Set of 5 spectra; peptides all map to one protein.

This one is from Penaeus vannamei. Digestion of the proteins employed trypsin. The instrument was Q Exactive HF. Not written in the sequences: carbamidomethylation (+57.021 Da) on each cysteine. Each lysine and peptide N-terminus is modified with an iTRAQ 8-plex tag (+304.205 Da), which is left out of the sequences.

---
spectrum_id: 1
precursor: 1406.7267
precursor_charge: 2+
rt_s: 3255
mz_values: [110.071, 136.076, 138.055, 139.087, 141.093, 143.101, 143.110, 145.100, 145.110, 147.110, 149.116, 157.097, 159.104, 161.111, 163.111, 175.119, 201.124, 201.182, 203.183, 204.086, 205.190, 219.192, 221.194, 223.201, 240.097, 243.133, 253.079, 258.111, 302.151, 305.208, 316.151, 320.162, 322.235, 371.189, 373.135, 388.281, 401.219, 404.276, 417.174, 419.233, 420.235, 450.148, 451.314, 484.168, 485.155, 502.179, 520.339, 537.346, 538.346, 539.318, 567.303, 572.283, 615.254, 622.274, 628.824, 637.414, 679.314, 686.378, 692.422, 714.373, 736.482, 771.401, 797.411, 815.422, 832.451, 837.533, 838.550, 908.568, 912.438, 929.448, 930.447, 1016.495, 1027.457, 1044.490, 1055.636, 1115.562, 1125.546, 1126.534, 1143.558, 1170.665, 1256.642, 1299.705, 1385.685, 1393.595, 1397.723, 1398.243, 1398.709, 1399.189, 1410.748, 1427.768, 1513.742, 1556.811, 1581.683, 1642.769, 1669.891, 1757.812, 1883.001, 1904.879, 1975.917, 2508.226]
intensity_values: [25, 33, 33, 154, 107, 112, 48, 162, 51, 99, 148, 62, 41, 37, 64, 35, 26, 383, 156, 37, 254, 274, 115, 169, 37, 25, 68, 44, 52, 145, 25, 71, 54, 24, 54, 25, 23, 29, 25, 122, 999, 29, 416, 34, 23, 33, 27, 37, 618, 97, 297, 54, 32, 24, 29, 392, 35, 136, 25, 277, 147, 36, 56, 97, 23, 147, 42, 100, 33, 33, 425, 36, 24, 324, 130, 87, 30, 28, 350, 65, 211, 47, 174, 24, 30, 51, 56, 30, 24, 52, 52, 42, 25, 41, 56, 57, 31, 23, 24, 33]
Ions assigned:
451.314: y1 +K
538.346: y2 +S
637.414: y3 +V
736.482: y4 +V
837.533: y5 +T
908.568: y6 +A
1055.636: y7 +F
1170.665: y8 +D
1299.705: y9 +E
1427.768: y10 +Q
1556.811: y11 +E
1669.891: y12 +L
1883.001: y14 +NV
420.235: b1 +D
567.303: b2 +F
714.373: b3 +F
815.422: b4 +T
930.447: b5 +N[Deamidated]
1044.490: b6 +N
1143.558: b7 +V
1256.642: b8 +L
1385.685: b9 +E
1513.742: b10 +Q
1757.812: b12 +ED
1904.879: b13 +F
1975.917: b14 +A
520.339: y2-H2O
1410.748: y10-NH3
797.411: b4-H2O
912.438: b5-H2O
1027.457: b6-NH3
1125.546: b7-H2O
1126.534: b7-NH3
686.378: a3
1016.495: a6
1115.562: a7
1397.723: precursor-H2O 2+
201.124: internal TV
243.133: internal LE
302.151: internal FAT-H2O
320.162: internal FAT
371.189: internal LEQ
373.135: internal QED
502.179: internal EQED
Best candidate: DFFTN[Deamidated]NVLEQEDFATVVSK (very high)

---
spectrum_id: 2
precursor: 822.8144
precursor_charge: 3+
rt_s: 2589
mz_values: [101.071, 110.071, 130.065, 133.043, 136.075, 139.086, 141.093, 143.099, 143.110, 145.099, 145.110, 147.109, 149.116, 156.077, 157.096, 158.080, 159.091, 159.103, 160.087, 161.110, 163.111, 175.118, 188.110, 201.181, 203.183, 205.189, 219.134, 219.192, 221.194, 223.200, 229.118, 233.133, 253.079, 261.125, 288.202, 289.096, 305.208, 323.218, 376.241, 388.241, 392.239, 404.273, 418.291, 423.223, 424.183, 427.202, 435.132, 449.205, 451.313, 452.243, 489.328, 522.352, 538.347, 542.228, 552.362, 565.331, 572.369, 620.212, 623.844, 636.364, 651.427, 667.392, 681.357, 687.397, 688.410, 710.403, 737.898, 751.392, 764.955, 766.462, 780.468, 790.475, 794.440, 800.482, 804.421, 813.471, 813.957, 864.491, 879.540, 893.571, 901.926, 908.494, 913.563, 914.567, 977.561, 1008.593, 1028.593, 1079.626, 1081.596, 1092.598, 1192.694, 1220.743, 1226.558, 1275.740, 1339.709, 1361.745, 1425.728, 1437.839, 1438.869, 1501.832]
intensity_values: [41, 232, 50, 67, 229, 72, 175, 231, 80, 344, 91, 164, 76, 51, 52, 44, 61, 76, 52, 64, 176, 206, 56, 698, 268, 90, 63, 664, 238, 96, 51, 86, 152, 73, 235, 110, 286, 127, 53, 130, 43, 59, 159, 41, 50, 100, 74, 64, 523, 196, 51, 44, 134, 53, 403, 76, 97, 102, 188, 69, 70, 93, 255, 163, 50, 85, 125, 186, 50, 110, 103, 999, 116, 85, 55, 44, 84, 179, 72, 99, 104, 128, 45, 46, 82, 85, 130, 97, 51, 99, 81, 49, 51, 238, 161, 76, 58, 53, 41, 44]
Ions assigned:
451.313: y1 +K
538.347: y2 +S
651.427: y3 +I
766.462: y4 +D
879.540: y5 +L
392.239: b1 +S
623.844: b6 2+
681.357: b7 2+ +D
737.898: b8 2+ +I
794.440: b9 2+ +L
908.494: b11 2+ +LD
136.075: imm Y
305.208: intact tag
Best candidate: SKGSYN[Deamidated]DILLDISK (high)

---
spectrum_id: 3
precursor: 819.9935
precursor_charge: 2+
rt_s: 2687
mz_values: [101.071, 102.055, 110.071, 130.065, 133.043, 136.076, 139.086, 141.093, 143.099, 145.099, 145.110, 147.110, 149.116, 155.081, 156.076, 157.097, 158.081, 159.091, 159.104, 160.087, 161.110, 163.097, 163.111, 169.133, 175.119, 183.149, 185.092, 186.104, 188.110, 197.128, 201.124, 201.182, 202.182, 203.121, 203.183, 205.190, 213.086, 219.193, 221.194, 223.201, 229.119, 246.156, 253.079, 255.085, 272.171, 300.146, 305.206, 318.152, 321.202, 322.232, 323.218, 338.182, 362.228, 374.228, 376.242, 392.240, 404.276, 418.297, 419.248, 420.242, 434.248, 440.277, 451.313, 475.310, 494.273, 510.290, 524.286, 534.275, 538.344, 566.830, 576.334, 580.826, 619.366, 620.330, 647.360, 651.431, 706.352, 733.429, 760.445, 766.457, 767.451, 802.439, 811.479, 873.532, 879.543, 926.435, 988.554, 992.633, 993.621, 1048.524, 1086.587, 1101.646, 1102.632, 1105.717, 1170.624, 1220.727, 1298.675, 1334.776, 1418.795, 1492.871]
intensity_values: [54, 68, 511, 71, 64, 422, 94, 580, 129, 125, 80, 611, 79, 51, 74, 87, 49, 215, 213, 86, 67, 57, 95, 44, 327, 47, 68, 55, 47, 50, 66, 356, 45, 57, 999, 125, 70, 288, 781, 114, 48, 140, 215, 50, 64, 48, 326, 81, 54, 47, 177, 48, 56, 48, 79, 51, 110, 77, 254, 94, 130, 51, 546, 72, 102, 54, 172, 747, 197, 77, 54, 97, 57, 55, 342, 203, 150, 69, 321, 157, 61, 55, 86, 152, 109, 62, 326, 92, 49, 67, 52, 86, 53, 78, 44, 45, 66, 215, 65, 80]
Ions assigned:
451.313: y1 +K
538.344: y2 +S
651.431: y3 +I
766.457: y4 +D
879.543: y5 +L
440.277: y5 2+
992.633: y6 +L
1105.717: y7 +I
1220.727: y8 +D
419.248: b1 +N
534.275: b2 +D
647.360: b3 +I
760.445: b4 +L
873.532: b5 +L
988.554: b6 +D
1101.646: b7 +I
619.366: a3
811.479: precursor-NH3 2+
Best candidate: NDILLDISK (very high)

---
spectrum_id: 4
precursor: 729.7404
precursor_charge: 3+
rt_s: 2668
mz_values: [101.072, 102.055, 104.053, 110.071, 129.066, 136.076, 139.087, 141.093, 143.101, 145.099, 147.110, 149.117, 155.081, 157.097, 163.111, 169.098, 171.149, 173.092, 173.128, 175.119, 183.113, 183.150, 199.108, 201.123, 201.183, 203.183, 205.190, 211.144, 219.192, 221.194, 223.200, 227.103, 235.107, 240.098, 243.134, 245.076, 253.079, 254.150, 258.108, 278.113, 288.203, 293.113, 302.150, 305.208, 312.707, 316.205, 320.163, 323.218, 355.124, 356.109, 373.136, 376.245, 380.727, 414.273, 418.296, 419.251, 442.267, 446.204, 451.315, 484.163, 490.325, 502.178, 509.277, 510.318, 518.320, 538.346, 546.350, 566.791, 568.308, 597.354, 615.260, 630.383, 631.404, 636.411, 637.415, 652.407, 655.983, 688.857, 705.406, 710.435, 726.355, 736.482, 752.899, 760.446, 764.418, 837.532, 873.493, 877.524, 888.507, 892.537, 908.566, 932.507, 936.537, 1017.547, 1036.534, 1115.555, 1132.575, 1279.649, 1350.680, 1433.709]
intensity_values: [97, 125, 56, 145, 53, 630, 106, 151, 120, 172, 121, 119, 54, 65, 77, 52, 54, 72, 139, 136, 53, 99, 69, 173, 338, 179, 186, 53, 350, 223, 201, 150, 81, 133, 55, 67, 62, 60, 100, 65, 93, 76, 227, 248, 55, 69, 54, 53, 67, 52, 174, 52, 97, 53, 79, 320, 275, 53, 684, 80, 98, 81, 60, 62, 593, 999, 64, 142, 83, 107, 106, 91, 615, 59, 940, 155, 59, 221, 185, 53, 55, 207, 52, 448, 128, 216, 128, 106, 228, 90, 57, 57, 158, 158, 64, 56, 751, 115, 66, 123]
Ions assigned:
451.315: y1 +K
538.346: y2 +S
637.415: y3 +V
736.482: y4 +V
837.532: y5 +T
908.566: y6 +A
419.251: b1 +N
518.320: b2 +V
631.404: b3 +L
760.446: b4 +E
888.507: b5 +Q
1017.547: b6 +E
1132.575: b7 +D
1279.649: b8 +F
1350.680: b9 +A
1115.555: b7-NH3
1433.709: b10-H2O
490.325: a2
155.081: internal AT-H2O
173.092: internal AT
173.128: internal TV-CO
183.113: internal TV-H2O
201.123: internal TV
240.098: internal EQ-H2O
243.134: internal LE
245.076: internal ED
258.108: internal EQ
355.124: internal QED-H2O
373.136: internal QED
502.178: internal EQED
101.072: imm Q
102.055: imm E
305.208: intact tag
Best candidate: NVLEQEDFATVVSK (very high)

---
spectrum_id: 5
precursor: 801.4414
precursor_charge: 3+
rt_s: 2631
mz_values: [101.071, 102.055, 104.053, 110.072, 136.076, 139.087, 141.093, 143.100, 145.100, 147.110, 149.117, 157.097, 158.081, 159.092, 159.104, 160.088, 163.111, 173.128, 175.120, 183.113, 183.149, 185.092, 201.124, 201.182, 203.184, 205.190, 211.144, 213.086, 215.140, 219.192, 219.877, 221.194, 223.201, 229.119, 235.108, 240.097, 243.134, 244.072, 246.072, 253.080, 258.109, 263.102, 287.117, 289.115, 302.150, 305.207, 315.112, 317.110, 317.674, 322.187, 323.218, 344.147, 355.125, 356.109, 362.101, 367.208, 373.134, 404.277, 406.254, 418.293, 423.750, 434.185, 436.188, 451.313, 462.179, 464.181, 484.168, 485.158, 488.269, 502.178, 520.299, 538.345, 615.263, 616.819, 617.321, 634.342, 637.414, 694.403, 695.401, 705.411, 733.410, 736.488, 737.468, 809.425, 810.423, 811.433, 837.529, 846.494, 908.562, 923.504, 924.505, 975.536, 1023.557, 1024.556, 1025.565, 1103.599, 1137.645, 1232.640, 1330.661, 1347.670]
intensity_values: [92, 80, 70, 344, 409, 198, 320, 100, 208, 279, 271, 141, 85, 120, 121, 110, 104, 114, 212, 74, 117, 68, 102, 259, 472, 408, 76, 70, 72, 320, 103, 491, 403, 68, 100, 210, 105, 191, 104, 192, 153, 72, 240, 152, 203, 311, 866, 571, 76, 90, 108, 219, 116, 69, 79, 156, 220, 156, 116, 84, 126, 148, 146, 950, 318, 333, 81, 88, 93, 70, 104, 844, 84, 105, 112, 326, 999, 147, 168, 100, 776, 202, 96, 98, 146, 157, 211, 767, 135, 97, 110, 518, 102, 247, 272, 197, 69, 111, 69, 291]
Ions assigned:
451.313: y1 +K
538.345: y2 +S
637.414: y3 +V
736.488: y4 +V
837.529: y5 +T
908.562: y6 +A
406.254: b1 +T
520.299: b2 +N
634.342: b3 +N
733.410: b4 +V
846.494: b5 +L
975.536: b6 +E
1103.599: b7 +Q
1232.640: b8 +E
1347.670: b9 +D
617.321: b3-NH3
1330.661: b9-NH3
705.411: a4
355.125: internal QED-H2O
373.134: internal QED
502.178: internal EQED
101.071: imm Q
102.055: imm E
Best candidate: TNNVLEQEDFATVVSK (very high)

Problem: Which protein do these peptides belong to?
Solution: Uncharacterized protein (C7M84_016166, A0A3R7QFI6).

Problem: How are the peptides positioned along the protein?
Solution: SKGSYNDILLDISK (21-34), NDILLDISK (26-34), DFFTNNVLEQEDFATVVSK (35-53), TNNVLEQEDFATVVSK (38-53), NVLEQEDFATVVSK (40-53).

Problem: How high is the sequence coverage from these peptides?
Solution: They account for 33 of the protein's 121 residues (27%).